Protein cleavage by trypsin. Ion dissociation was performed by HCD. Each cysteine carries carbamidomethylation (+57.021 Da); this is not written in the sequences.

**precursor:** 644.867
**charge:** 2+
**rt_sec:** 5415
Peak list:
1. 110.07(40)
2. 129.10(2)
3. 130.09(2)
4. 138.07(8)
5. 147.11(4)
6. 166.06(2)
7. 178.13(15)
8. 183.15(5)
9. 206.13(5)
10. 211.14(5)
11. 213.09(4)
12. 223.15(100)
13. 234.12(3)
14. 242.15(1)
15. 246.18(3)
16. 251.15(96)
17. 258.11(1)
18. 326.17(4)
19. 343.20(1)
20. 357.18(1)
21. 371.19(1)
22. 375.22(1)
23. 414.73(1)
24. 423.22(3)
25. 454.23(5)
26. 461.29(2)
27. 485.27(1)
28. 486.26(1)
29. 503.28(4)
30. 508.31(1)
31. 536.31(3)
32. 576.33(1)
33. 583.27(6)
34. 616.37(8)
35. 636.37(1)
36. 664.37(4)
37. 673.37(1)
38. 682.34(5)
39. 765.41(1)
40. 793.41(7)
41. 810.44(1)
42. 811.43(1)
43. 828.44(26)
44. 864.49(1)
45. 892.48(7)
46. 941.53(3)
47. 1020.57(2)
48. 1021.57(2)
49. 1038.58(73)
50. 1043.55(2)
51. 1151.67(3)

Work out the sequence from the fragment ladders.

Neutral precursor mass: 1287.719 Da, from m/z 644.867 at charge 2+.

y series | from C-terminus | start H2O + H+ (19.018):
y1 147.11: +128.09 = K
y2 246.18: +99.07 = V
y3 375.22: +129.04 = E
y4 503.28: +128.06 = Q
y5 616.37: +113.09 = L/I
y7 828.44: +212.07 = maybe D + P; order not shown
y8 941.53: +113.09 = L/I
y9 1038.58: +97.05 = P
y10 1151.67: +113.09 = L/I
MH+ - last y ion: 137.06 = H

With a proton (1.007) as the starting point, the b ladder from the N-terminus reads:
b2 251.15: +250.14 = maybe H + L/I; order not shown
b4 461.29: +210.14 = maybe L/I + P; order not shown
b6 673.37: +212.08 = maybe D + P; order not shown
b(n) 1043.55: +370.18 = a stretch of undetermined residues
MH+ minus water minus the last b ion: 227.17 = maybe K + V; order not shown

The steps fix HLPL[gap 212.08]LQEVK, where a mass stands for residues that they leave open. Leu and Ile weigh the same, so both are written L.

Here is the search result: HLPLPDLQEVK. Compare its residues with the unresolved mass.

212.08 Da is PD, whose residues add up to 212.080.
Total: 1287.719 Da calculated, 1287.719 Da from the precursor.

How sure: high, 99%
Peak identities:
- 110.07: imm(H)
- 129.10: y1-H2O
- 130.09: y1-NH3
- 147.11: y1
- 183.15: internal-LP-CO
- 211.14: internal-LP
- 213.09: internal-PD
- 223.15: a2
- 242.15: internal-LQ
- 246.18: y2
- 251.15: b2
- 258.11: internal-QE
- 326.17: internal-LPD
- 357.18: internal-DLQ
- 371.19: internal-LQE
- 375.22: y3
- 414.73: y7^2
- 423.22: internal-PLPD
- 454.23: internal-PDLQ
- 461.29: b4
- 485.27: y4-H2O
- 503.28: y4
- 536.31: internal-PLPDL
- 576.33: y10^2
- 583.27: internal-PDLQE
- 616.37: y5
- 664.37: internal-PLPDLQ
- 673.37: b6
- 682.34: internal-PDLQEV
- 810.44: y7-H2O
- 828.44: y7
- 941.53: y8
- 1020.57: y9-H2O
- 1021.57: y9-H2O 13C
- 1038.58: y9
- 1043.55: b9
- 1151.67: y10